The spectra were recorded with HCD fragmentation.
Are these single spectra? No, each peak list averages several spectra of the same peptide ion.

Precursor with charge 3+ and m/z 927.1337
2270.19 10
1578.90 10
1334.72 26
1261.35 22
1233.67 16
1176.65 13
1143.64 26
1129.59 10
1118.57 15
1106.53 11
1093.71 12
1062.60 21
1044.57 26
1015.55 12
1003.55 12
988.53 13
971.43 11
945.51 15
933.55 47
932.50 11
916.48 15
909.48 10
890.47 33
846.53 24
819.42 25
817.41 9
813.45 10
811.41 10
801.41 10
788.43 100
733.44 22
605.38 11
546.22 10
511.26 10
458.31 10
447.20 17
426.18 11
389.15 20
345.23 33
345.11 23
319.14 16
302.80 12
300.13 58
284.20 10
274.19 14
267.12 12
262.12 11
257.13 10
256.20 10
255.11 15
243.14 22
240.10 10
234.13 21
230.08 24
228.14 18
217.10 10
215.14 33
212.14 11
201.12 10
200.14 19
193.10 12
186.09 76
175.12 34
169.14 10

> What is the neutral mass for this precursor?
2778.379 Da; that is (m/z − 1.00728) times 3.

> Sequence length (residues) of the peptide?
Residues: 24.

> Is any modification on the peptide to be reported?
Yes, list oxidation on M4.

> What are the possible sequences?
LCQM[Oxidation]AINELRQETGNESLQFIAVR 0.99

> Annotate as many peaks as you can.
m/z 933.55: y8
m/z 175.12: y1
m/z 345.23: y3
m/z 1044.57: y9-18
m/z 1334.72: y12
m/z 846.53: y7
m/z 733.44: y6
m/z 1062.60: y9
m/z 1233.67: y11
m/z 274.19: y2
m/z 1176.65: y10
m/z 605.38: y5
m/z 458.31: y4
m/z 2270.19: y20-18
m/z 284.20: int. IAV
m/z 217.10: b2

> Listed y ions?
y1, y2, y3, y4, y5, y6, y7, y8, y9, y10, y11 and y12.

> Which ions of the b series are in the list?
b2.

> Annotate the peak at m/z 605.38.
Peak at m/z 605.38, assigned y5: the last 5 residues (FIAVR), charge 1+.